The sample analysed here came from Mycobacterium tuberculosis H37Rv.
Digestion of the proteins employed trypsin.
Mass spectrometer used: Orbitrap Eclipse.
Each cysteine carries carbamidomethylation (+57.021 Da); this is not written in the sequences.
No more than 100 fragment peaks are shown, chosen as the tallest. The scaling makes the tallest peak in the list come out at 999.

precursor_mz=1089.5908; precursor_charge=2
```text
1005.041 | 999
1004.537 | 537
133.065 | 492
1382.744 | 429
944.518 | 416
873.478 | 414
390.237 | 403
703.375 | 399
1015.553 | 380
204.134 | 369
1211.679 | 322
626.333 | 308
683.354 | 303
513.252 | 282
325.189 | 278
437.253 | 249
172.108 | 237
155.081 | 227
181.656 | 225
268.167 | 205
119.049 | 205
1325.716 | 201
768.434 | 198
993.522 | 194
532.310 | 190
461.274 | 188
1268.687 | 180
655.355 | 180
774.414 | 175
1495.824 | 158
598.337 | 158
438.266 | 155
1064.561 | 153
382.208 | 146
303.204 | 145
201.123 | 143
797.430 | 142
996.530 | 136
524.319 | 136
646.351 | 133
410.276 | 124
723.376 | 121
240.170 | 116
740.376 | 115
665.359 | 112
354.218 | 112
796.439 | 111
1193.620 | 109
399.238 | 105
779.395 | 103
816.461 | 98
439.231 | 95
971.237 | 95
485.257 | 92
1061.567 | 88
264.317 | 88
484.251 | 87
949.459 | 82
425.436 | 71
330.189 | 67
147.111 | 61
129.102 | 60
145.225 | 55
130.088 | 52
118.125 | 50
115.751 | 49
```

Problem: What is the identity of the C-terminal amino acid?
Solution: K, lysine.

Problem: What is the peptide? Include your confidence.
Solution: GLPGLGGMLGGGPVAAGLGNAASVGK
Match confidence: 0.99
Also possible: nothing close

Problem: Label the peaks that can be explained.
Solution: 129.102 (y1-18), 130.088 (y1-17), 147.111 (y1), 155.081 (int PG), 204.134 (y2), 240.170 (a3), 268.167 (b3), 303.204 (y3), 325.189 (b4), 382.208 (int PGLGG), 390.237 (y4), 410.276 (a5), 438.266 (b5), 461.274 (y5), 513.252 (int PGLGGM), 532.310 (y6), 626.333 (y15-17^2+), 646.351 (y7), 683.354 (b8), 703.375 (y8), 796.439 (b9), 816.461 (y9), 873.478 (y10), 944.518 (y11), 1004.537 (y24^2+), 1005.041 (y24^2+ isotope), 1015.553 (y12), 1064.561 (b13), 1211.679 (y14), 1268.687 (y15), 1325.716 (y16), 1382.744 (y17), 1495.824 (y18)

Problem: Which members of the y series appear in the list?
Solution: y1, y2, y3, y4, y5, y6, y7, y8, y9, y10, y11, y12, y14, y15, y16, y17, y18 and y24.

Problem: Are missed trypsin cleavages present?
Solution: Missed sites: 0.

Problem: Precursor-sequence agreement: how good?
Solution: m/z calculated: 1089.5886. Resulting error: +2.0 ppm.